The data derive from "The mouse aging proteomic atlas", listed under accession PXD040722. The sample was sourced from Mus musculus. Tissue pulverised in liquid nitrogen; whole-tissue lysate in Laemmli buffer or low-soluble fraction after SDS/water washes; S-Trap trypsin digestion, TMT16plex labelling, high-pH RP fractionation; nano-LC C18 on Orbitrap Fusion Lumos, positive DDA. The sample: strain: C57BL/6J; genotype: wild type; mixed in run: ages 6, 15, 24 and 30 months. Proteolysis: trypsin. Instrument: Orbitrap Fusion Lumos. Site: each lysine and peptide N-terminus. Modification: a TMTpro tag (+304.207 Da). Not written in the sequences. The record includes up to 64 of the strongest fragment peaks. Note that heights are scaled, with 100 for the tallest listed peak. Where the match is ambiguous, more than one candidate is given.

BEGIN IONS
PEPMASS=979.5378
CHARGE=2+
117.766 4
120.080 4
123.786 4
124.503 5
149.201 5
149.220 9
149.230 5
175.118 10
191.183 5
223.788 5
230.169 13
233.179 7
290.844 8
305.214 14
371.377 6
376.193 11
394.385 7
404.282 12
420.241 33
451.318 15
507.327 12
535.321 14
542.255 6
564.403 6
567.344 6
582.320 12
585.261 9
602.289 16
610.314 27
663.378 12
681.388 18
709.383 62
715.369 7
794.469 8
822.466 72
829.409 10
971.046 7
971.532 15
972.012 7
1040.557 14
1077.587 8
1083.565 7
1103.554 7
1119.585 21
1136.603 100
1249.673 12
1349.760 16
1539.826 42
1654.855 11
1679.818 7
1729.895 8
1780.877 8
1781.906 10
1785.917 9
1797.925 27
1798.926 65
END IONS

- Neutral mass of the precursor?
  (m/z − 1.00728) × 2 = 1957.061 Da.

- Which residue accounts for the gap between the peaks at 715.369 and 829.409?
  Peak-to-peak difference 114.040; matches asparagine (N), residue mass 114.043.

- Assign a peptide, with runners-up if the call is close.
  DW[Trp->Kynurenin]VIPPINLPENSR
Conf.: 90%
Competing matches: n/a

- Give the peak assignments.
  1136.603 = y10 | 822.466 = b4 | 709.383 = b3 | 420.241 = b1 | 610.314 = b2 | 1119.585 = y10-NH3 | 681.388 = a3 | 602.289 = y5 | 305.214 = whole tag | 535.321 = internal PPINL | 582.320 = a2 | 376.193 = y3 | 829.409 = y7 | 175.118 = y1 | 585.261 = y5-NH3 | 794.469 = a4 | 715.369 = y6